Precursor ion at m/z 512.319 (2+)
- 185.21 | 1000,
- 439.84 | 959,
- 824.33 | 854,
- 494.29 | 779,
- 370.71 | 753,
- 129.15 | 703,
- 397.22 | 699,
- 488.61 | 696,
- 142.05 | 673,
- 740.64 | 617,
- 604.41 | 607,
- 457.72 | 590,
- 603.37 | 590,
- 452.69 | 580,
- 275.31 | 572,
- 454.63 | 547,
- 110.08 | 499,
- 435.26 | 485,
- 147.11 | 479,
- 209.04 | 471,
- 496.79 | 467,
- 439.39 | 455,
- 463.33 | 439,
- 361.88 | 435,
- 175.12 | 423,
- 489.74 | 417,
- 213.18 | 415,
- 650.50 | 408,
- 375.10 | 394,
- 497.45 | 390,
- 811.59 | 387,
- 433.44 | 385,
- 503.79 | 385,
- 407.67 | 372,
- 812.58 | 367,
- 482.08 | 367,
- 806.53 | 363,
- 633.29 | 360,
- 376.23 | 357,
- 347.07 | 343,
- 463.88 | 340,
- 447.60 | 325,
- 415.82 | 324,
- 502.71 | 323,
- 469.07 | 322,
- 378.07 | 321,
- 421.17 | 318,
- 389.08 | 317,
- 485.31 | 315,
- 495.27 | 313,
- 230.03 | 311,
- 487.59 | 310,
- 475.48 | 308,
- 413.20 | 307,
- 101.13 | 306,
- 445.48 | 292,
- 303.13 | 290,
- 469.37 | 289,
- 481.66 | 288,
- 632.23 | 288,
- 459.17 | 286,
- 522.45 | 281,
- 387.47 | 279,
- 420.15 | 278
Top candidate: VLAHTQVKK
Assignment confidence: 99%
Alternatives: nothing close
Monoisotopic mass: 1022.6237 Da; Matched intensity: 21%; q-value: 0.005; Measured neutral mass: 1022.623 Da
Ions assigned: 185.21 a2, 740.64 y6, 603.37 y5, 275.31 y2, 110.08 imm(H), 147.11 y1, 213.18 b2, 650.50 b6, 811.59 y7, 421.17 b4, 632.23 b6-H2O, 522.45 b5

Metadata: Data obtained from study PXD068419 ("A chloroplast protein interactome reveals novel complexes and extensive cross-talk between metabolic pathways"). Sample source (organism): Chlamydomonas reinhardtii. The sample: material: cells; genotype: expressing Venus-3xFLAG-tagged chloroplast protein; treatment: anti-FLAG affinity purification; medium: TP medium, air bubbling, 150 umol photons m-2 s-1 light; extract: FLAG pull-down eluate, in-gel tryptic digest. enzyme=trypsin. These spectra were measured on Orbitrap Fusion Lumos. Expect fragment mass errors of up to 0.5 m/z.